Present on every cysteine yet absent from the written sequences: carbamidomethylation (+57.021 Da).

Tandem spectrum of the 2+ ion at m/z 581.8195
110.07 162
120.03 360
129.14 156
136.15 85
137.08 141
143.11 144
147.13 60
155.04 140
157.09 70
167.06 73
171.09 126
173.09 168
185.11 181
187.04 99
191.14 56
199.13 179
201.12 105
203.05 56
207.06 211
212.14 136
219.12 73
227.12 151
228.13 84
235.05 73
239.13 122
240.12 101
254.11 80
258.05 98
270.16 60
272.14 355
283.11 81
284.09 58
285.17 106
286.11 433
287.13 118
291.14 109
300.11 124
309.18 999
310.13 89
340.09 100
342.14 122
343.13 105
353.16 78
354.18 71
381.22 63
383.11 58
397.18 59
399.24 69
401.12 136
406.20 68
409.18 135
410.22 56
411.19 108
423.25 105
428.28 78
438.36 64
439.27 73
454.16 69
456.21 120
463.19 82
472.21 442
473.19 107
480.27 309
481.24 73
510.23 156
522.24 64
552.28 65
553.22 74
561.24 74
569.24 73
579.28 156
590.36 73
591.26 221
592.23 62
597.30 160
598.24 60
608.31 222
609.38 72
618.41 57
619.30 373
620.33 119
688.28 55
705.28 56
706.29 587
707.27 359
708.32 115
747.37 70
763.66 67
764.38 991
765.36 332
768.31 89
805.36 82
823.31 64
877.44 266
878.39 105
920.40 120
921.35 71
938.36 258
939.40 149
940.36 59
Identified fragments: 212.14 (y2); 309.18 (y3); 423.25 (y4); 480.27 (y5); 608.31 (y6); 764.38 (y8); 877.44 (y9); 173.09 (b2); 286.11 (b3); 399.24 (b4); 456.21 (b5); 137.08 (y1-H2O); 291.14 (y3-H2O); 406.20 (y4-NH3); 463.19 (y5-NH3); 591.26 (y6-NH3); 747.37 (y8-NH3); 381.22 (b4-H2O); 438.36 (b5-H2O); 258.05 (a3); 428.28 (a5); 155.04 (b2-H2O or y1); 481.24 (y5 iso1); 592.23 (y6-NH3 iso1); 609.38 (y6 iso1); 765.36 (y8 iso1); 878.39 (y9 iso1)
Best match: GDIIGVQGNPGK(+8.01) - 0.99
Mods: a heavy SILAC label on K12; Formula: C43[13C]6H83N13[15N]2O17; Calculated monoisotopic mass: 1161.6233 Da; From protein: Lysine--tRNA ligase (KARS1, Q15046); Precursor neutral mass: 1161.624 Da

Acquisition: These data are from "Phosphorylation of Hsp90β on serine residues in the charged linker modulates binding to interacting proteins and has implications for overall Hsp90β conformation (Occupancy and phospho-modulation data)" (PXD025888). The origin of the sample is Homo sapiens. MS instrument: Orbitrap Fusion. Expect fragment mass errors of up to 0.5 m/z.